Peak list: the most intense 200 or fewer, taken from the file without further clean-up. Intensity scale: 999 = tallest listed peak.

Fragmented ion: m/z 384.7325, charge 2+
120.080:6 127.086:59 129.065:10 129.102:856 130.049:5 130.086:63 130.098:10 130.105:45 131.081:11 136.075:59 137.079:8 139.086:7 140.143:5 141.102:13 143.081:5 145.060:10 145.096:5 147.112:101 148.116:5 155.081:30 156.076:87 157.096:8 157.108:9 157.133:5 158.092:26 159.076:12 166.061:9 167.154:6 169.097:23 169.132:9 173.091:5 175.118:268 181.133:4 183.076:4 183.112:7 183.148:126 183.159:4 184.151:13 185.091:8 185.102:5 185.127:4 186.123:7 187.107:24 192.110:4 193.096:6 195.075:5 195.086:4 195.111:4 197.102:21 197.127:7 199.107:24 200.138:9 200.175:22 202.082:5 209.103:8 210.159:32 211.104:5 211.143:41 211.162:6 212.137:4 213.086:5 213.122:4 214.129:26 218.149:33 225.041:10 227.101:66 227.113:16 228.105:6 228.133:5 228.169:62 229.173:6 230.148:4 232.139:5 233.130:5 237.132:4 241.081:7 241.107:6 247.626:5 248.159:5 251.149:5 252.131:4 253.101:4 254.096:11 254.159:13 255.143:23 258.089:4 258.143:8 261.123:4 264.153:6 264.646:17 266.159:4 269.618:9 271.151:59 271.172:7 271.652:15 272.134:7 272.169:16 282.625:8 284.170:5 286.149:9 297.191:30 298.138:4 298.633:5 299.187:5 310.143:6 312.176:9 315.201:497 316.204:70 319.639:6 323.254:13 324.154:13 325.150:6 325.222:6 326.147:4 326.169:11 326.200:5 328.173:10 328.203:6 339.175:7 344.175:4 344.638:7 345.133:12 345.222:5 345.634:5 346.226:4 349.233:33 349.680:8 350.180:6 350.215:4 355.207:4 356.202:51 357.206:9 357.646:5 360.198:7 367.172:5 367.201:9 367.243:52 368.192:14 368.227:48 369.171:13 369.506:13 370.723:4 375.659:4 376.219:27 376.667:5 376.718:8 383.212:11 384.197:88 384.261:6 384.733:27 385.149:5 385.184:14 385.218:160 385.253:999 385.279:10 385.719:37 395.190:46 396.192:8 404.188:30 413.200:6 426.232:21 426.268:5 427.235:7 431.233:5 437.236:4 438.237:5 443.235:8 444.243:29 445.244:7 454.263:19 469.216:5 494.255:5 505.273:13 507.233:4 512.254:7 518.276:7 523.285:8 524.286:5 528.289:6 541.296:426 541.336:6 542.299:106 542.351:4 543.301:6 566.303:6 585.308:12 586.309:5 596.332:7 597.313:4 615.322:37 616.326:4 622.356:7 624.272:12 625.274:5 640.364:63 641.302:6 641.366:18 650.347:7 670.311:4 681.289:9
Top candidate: KVPEPAK [firm]
PTMs: none
Precursor error: -4.8 ppm
Cleavages seen: 6 of 6
Protein: Titin (Ttn, A2ASS6)
Location: 12790-12796
Residues whose order the peaks leave open: none
Fragment ions: y1 = 147.112, y2 = 218.149, y3 = 315.201, y4 = 444.243, y5 = 541.296, y5++ = 271.151, y6 = 640.364, b2 = 228.169, b3 = 325.222, b4 = 454.263, b6 = 622.356, y1-H2O = 129.102, y1-NH3 = 130.086, y2-H2O = 200.138, y3-H2O = 297.191, y4-H2O = 426.232, y5-H2O = 523.285, y6-NH3++ = 312.176, b2-H2O = 210.159, b2-NH3 = 211.143, b4-NH3 = 437.236, a2 = 200.175, a4 = 426.268, precursor-NH3++ = 376.219, precursor++ = 384.733, internal EPA = 298.138, internal PEP = 324.154, internal VPE = 326.169, internal PEPA = 395.190, y1 isotope = 148.116, b2-H2O isotope = 211.162, b2 isotope = 229.173, y5++ isotope = 271.652, y3 isotope = 316.204, precursor-NH3++ isotope = 376.718, internal PEPA isotope = 396.192, y4-H2O isotope = 427.235, y4 isotope = 445.244, y5-H2O isotope = 524.286, y5 isotope = 542.299, y5 2nd isotope = 543.301, y6 isotope = 641.366

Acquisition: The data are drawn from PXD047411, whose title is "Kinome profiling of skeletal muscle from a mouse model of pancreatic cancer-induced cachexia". Organism of origin: Mus musculus. The proteins underwent trypsin digestion. Mass spectrometer Q Exactive HF, fragmentation HCD.